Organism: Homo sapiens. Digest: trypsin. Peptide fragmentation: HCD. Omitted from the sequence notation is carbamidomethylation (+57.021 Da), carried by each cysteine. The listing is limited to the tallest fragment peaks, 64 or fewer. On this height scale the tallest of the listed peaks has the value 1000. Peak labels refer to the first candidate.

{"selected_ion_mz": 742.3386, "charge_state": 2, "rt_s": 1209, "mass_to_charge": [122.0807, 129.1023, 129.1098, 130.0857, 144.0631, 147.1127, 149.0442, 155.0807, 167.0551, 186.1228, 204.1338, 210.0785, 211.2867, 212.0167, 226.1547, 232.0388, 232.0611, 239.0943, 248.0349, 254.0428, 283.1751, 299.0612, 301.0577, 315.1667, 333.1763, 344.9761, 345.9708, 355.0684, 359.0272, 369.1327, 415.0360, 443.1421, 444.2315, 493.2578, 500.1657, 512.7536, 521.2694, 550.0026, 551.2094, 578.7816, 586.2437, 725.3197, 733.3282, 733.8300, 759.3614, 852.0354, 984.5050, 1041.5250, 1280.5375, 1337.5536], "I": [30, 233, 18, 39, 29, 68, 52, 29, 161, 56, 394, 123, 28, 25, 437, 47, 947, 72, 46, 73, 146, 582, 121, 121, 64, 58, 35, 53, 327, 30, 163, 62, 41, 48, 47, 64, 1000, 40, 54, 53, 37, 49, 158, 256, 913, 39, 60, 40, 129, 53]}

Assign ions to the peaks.
147.11 = y(1) +K, 204.13 = y(2) +G, 333.18 = y(3) +E, 759.36 = y(7), 444.23 = y(8)^2+ +K, 984.51 = y(9) +P, 1041.53 = y(10) +G, 521.27 = y(10)^2+, 578.78 = y(11)^2+ +D, 443.14 = b(4), 500.17 = b(5) +G, 1280.54 = b(12), 1337.55 = b(13) +G, 129.10 = y(1)-H2O, 130.09 = y(1)-NH3, 186.12 = y(2)-H2O, 315.17 = y(3)-H2O, 512.75 = y(10)-NH3^2+, 733.33 = parent-H2O^2+, 155.08 = int GP, 226.15 = int PK, 283.18 = int GPK, 733.83 = parent-H2O^2+ isotope

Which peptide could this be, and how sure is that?
(-17.03)-QSEDGPKPSNQEGK - very strong

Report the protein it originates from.
PR domain zinc finger protein 14 (PRDM14, Q9GZV8), residues 177 to 190.

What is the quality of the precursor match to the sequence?
By calculation the m/z is 742.3366, which means an error of +2.7 ppm.